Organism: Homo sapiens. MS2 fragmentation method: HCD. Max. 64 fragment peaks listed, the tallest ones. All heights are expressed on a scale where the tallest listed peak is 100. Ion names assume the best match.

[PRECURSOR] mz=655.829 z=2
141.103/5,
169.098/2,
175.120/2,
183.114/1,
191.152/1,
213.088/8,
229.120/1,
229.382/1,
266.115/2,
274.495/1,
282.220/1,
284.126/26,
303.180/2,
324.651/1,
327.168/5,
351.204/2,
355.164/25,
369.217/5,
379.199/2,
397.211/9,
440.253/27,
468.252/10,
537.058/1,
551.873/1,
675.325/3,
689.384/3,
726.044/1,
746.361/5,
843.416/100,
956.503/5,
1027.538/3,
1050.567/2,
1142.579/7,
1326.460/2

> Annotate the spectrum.
175.120 is y1 +R, 303.180 is y2 +Q, 675.325 is y5 +GWE, 746.361 is y6 +A, 843.416 is y7 +P, 956.503 is y8 +L, 1027.538 is y9 +A, 169.098 is b2 +AP, 284.126 is b3 +D, 355.164 is b4 +A, 468.252 is b5 +L, 266.115 is b3-H2O, 141.103 is a2, 327.168 is a4, 440.253 is a5, 213.088 is internal PD, 397.211 is internal PDAL

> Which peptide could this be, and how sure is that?
APDALPAGWEQR, probability 99%

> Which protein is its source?
NEDD4-like E3 ubiquitin-protein ligase WWP2 (WWP2, O00308), residues 298 to 309.